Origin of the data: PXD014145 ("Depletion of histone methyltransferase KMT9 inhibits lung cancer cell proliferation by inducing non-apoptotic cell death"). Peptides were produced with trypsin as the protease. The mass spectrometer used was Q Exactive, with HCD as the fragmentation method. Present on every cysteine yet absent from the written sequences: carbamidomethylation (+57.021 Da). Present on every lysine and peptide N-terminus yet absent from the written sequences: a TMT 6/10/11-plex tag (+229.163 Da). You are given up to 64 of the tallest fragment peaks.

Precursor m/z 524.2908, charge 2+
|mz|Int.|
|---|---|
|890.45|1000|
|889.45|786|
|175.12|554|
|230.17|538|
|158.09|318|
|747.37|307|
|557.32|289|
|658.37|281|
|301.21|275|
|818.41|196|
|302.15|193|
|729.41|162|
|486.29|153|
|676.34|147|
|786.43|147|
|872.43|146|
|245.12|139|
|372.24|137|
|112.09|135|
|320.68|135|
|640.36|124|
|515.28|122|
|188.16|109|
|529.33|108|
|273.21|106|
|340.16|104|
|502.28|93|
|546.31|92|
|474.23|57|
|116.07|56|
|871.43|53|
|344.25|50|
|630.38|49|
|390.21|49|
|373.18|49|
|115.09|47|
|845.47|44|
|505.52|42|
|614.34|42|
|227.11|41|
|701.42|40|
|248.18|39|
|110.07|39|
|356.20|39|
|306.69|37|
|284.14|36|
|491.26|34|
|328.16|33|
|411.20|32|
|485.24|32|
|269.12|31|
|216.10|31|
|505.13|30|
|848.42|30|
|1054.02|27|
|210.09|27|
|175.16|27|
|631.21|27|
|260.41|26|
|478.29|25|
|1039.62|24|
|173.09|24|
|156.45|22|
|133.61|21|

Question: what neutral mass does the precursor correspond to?
1046.567 Da; that is (m/z − 1.00728) times 2.

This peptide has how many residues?
It contains 10 residues.

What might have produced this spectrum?
AAGGATAGSR
Confidence: 0.99

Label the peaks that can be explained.
y1 (175.12); whole tag (230.17); y1-NH3 (158.09); y9 (747.37); b5 (557.32); b6 (658.37); b1 (301.21); y3-NH3 (302.15); b7 (729.41); b4 (486.29); y8 (676.34); b8 (786.43); y2-NH3 (245.12); b2 (372.24); immonium R-NH3 (112.09); b6-H2O (640.36); parent-H2O++ (515.28); a5 (529.33); a1 (273.21); y5-NH3 (474.23); a2 (344.25); a6 (630.38); y4 (390.21); y4-NH3 (373.18); a7 (701.42); y5 (491.26); internal AGS (216.10); internal AT (173.09)

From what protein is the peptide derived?
Phosphatidylinositol-3-phosphate phosphatase MTMR1 (MTMR1, Q13613), residues 31 to 40.

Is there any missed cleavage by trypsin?
None.

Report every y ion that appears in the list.
y1, y4, y5, y8 and y9.

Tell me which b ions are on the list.
b1, b2, b4, b5, b6, b7 and b8.